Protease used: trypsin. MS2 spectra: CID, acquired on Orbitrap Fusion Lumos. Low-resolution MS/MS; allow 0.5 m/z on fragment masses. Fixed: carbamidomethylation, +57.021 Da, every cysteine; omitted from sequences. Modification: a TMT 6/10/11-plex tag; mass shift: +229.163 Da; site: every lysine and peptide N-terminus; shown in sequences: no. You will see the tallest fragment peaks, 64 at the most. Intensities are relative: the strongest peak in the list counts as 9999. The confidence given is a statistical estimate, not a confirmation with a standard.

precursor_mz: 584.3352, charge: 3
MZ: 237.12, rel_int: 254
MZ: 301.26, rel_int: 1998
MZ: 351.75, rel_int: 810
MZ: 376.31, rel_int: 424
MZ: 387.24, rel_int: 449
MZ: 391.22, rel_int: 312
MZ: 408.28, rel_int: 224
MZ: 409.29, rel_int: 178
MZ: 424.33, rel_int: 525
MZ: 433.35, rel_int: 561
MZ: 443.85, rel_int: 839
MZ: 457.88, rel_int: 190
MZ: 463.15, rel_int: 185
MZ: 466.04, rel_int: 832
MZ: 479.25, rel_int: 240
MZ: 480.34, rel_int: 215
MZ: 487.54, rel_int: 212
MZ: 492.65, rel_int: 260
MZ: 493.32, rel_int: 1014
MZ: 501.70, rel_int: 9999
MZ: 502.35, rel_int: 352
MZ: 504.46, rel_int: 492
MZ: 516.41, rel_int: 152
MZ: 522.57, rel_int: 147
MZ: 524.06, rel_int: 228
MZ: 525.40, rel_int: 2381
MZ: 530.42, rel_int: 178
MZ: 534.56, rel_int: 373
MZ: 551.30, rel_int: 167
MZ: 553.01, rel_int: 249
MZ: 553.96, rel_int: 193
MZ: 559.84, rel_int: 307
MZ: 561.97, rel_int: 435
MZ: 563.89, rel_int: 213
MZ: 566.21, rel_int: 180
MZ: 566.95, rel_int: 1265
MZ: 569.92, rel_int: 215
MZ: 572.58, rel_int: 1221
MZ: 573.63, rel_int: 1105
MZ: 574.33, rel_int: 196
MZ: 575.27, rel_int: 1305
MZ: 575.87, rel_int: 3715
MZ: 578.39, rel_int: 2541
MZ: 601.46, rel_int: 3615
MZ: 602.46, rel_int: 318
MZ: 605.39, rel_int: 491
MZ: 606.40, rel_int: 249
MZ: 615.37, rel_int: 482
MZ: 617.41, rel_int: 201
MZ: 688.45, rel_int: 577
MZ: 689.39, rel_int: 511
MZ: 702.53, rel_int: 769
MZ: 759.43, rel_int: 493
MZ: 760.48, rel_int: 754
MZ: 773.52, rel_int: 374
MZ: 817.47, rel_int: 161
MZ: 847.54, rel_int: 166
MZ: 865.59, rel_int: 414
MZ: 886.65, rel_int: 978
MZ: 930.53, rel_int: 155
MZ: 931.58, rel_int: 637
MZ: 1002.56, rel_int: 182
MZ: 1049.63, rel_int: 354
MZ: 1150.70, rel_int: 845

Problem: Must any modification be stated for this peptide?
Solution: No.

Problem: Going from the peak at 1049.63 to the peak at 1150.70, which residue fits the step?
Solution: That is a gap of 101.07, so it matches threonine (T) (residue mass 101.05).

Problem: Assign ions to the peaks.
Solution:
m/z 376.31: y1
m/z 504.46: y2
m/z 601.46: y3
m/z 301.26: y3++
m/z 702.53: y4
m/z 351.75: y4++
m/z 865.59: y5
m/z 433.35: y5++
m/z 575.27: y8++
m/z 773.52: b5
m/z 387.24: b5++
m/z 886.65: b6
m/z 443.85: b6++
m/z 1049.63: b7
m/z 525.40: b7++
m/z 1150.70: b8
m/z 424.33: y5-H2O++
m/z 615.37: b9-H2O++
m/z 578.39: precursor-H2O+++

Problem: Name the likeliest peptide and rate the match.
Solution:
1. FPQNGLYTPQK, very strong

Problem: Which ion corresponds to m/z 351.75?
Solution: mz=351.75; ion=y4++; description=the last 4 residues (TPQK), charge 2+